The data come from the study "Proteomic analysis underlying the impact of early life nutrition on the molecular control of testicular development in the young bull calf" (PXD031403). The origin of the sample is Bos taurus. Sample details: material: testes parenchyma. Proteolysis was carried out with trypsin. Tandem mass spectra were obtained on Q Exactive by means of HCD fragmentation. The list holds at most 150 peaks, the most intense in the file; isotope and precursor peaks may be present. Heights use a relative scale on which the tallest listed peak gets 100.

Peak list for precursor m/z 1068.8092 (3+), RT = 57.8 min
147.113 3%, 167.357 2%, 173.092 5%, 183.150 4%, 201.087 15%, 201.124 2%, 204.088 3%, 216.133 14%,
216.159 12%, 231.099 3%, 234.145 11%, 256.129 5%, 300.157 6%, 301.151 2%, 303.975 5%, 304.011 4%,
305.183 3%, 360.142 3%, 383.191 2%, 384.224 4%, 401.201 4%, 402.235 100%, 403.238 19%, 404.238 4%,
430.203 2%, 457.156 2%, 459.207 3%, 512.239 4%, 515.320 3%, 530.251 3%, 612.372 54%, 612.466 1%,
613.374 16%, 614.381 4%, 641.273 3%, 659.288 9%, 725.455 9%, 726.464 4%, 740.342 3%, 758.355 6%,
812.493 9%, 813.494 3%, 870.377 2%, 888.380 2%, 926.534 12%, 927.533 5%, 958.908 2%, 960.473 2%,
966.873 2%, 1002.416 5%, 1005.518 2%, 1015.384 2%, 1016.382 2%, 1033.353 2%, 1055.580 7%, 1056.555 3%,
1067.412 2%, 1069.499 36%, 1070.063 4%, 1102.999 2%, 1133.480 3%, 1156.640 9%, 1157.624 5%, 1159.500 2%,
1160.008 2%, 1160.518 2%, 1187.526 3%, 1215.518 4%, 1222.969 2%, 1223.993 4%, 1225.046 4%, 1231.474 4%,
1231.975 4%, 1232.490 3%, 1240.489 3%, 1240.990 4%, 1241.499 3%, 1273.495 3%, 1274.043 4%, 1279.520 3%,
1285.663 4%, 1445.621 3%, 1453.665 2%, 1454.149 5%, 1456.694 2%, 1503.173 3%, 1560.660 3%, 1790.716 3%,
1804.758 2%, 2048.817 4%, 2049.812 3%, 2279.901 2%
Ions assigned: 147.113 y1 +K | 234.145 y2 +S | 305.183 y3 +A | 402.235 y4 +P | 515.320 y5 +I | 612.372 y6 +P | 725.455 y7 +L | 812.493 y8 +S | 926.534 y9 +N | 1055.580 y10 +E | 1156.640 y11 +T | 1285.663 y12 +E | 1159.500 y21 2+ | 201.087 b2 +AE | 300.157 b3 +V | 401.201 b4 +T | 530.251 b5 +E | 659.288 b6 +E | 758.355 b7 +V | 1002.416 b9 +ED | 1187.526 b11 +GK | 1445.621 b13 +EE | 1560.660 b14 +D | 1790.716 b16 +DD | 2048.817 b18 +EE | 1240.489 b22 2+ | 216.133 y2-H2O | 384.224 y4-H2O | 1215.518 y22-NH3 2+ | 383.191 b4-H2O | 512.239 b5-H2O | 641.273 b6-H2O | 740.342 b7-H2O | 1231.474 b22-H2O 2+ | 173.092 a2 | 201.124 internal VT | 231.099 internal TE | 256.129 internal PAS | 301.151 internal DGK | 360.142 internal TEE | 459.207 internal EVTE | 403.238 y4 isotope | 404.238 y4 2nd isotope | 613.374 y6 isotope | 614.381 y6 2nd isotope | 726.464 y7 isotope | 813.494 y8 isotope | 927.533 y9 isotope | 1160.008 y21 2+ isotope | 1160.518 y21 2+ 2nd isotope | 1231.975 b22-H2O 2+ isotope | 1240.990 b22 2+ isotope | 1241.499 b22 2+ 2nd isotope | 2049.812 b18 isotope
Ranked matches: {"AEVTEEVEDGKEEDDDEETENSLPIPASK": 0.99}
Mods: none
Protein match: non-specific serine/threonine protein kinase (SLK, G3X696)
Residues: 309-337
Taxon: Bos taurus
Neutral mass: 3203.406 Da
Order taken from the database: A1-E2, G10-K11